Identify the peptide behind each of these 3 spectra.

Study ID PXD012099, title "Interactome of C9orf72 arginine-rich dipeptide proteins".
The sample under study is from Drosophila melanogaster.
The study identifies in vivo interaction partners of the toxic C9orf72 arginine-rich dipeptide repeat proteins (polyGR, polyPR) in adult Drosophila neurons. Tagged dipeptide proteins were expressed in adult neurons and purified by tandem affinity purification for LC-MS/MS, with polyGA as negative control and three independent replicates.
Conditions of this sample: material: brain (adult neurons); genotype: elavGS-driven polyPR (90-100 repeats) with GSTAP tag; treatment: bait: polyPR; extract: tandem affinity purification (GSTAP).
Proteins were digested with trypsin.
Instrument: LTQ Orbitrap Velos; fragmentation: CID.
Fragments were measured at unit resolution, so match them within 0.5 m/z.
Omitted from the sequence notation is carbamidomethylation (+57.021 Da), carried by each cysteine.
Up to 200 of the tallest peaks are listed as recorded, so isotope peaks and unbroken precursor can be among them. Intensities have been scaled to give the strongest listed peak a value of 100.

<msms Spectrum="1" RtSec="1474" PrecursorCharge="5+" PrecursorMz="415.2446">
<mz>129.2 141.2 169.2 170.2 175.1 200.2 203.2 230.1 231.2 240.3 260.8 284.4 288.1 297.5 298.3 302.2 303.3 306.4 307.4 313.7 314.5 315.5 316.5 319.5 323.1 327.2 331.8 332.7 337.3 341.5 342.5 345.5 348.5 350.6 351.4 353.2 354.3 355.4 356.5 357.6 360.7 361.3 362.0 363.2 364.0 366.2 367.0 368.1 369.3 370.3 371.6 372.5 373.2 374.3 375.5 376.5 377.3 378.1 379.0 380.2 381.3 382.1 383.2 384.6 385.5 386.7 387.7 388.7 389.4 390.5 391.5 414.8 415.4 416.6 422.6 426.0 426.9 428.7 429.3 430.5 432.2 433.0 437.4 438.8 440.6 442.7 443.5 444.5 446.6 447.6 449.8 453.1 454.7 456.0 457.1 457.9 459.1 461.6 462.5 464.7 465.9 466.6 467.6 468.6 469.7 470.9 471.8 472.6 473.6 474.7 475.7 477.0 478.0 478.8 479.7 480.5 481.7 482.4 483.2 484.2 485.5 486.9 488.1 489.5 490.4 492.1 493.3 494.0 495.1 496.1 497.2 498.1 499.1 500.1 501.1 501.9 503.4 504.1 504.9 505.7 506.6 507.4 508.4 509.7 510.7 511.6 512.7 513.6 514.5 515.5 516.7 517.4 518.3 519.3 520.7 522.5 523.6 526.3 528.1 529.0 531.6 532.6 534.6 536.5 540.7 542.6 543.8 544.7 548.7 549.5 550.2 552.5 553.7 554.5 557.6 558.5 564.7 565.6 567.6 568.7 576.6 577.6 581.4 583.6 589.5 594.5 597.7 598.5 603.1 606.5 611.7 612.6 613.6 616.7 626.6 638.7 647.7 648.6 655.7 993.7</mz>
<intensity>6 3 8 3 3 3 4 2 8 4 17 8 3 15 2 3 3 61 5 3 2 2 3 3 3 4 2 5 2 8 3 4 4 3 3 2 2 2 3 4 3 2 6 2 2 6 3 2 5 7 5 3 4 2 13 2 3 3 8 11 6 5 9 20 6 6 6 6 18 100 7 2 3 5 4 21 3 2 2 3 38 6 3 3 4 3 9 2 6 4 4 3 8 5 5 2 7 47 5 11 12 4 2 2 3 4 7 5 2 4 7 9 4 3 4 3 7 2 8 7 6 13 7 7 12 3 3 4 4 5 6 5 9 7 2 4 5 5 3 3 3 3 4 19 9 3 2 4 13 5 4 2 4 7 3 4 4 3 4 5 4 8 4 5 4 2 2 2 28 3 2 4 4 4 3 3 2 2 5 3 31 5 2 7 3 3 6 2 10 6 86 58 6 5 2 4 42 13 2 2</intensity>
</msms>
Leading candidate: TEAKPVSKPAAAAAPAPAAKPK (strong)
Explained peaks: 390.5 is y8++ | 611.7 is y6 or b13++ | 306.4 is y6++ | 461.6 is y10++ | 647.7 is b14++ | 432.2 is b14+++ | 576.6 is b12++ | 548.7 is y18+++ | 426.0 is y9++ | 514.5 is y5 | 464.7 is b15+++ | 603.1 is b13-H2O++ | 443.5 is y4 | 231.2 is b2 | 515.5 is y5 isotope | 302.2 is b3 | 444.5 is y4 isotope

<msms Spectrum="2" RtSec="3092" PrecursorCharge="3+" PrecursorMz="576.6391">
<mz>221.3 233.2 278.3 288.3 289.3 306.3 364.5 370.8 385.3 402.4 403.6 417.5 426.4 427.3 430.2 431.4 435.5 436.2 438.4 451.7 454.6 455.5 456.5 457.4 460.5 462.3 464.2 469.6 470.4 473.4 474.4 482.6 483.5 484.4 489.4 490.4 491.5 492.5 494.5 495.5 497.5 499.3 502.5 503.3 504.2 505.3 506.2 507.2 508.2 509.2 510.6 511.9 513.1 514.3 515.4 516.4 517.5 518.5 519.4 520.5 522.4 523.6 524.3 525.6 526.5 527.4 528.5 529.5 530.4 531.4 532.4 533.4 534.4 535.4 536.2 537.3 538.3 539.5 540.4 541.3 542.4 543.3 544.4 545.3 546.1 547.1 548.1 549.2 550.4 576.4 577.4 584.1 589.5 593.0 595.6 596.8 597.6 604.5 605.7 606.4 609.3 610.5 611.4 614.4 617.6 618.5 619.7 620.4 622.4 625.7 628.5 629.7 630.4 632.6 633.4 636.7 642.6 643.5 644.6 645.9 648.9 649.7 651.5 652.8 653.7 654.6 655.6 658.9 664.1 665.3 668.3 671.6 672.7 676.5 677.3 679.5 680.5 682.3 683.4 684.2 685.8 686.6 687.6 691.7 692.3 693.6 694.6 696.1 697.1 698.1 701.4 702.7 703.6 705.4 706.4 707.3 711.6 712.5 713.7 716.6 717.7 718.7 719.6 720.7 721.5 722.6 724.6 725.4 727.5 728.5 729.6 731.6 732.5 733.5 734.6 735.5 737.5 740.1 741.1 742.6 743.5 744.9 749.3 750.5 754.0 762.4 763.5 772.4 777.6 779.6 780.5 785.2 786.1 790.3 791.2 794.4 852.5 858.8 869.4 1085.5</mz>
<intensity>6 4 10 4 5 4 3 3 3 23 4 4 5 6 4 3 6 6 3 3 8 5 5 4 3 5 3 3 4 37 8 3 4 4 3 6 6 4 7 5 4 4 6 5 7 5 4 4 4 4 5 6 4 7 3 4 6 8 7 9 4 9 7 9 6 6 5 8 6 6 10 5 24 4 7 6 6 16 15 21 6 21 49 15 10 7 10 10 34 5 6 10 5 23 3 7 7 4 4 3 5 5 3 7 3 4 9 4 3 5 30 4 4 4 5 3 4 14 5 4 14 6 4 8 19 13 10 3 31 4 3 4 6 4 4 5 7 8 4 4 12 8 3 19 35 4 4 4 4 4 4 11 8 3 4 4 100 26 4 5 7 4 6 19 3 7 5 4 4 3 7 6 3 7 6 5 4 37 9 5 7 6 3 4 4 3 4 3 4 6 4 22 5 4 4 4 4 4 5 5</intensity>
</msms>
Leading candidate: NKALQNAESEVAALNR (very strong)
Explained peaks: 711.6 is b14-H2O++ | 544.4 is y5 | 473.4 is y4 | 664.1 is b13++ | 628.5 is b12++ | 534.4 is b10-H2O++ | 402.4 is y3 | 593.0 is b11++ | 543.3 is b10++ | 720.7 is b14++ | 545.3 is y5 isotope | 643.5 is y6 | 278.3 is b5++ | 474.4 is y4 isotope | 644.6 is y6 isotope | 1085.5 is b10

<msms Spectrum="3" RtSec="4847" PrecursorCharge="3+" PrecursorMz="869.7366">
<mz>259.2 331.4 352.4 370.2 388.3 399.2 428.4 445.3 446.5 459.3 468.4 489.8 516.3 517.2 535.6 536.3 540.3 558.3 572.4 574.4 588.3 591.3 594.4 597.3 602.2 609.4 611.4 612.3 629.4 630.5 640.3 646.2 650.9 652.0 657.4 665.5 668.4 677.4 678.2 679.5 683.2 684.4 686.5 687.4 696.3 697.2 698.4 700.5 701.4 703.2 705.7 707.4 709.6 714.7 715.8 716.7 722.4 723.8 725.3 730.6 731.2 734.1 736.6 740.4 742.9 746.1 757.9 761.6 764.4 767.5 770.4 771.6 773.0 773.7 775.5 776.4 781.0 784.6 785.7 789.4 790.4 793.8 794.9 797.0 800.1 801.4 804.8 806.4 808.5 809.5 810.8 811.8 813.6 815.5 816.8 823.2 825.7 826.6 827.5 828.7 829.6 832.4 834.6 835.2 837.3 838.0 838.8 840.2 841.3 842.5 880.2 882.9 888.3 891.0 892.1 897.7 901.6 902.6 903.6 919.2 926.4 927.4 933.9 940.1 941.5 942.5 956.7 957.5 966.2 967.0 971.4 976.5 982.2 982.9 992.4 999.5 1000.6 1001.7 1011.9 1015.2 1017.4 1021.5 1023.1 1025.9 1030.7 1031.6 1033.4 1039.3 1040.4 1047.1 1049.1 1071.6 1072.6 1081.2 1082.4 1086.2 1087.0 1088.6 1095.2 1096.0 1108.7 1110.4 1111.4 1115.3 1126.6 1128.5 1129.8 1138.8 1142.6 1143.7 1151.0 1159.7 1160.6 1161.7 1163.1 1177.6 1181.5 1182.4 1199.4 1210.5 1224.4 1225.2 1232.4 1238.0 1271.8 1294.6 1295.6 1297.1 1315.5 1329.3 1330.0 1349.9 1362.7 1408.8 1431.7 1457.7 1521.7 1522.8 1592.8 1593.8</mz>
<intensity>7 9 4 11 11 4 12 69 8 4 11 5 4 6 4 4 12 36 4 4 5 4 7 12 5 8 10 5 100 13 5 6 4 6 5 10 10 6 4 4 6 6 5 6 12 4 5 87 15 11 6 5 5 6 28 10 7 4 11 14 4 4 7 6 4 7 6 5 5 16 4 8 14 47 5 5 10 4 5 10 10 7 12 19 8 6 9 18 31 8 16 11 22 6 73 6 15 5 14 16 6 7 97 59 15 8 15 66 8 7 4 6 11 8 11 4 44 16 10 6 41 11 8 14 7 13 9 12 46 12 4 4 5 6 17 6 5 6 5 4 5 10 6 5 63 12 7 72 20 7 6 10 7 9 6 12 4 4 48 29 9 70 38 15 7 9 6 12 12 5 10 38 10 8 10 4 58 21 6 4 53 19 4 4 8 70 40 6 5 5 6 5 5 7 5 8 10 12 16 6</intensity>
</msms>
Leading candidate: NQIDTAALIEM(ox)LTGKGEEEEEEAA (strong)
Explained peaks: 834.6 is y15++ | 1030.7 is b19++ | 1224.4 is b22++ | 1095.2 is b20++ | 966.2 is b18++ | 901.6 is b17++ | 1159.7 is b21++ | 808.5 is b15++ | 715.8 is b13++ | 806.4 is y7 | 992.4 is y9 | 837.3 is b16++ | 827.5 is b8 | 1086.2 is b20-H2O++ | 696.3 is y13++ or b7-H2O | 1021.5 is b19-H2O++ | 665.5 is b12++ | 1177.6 is y11 | 572.4 is b5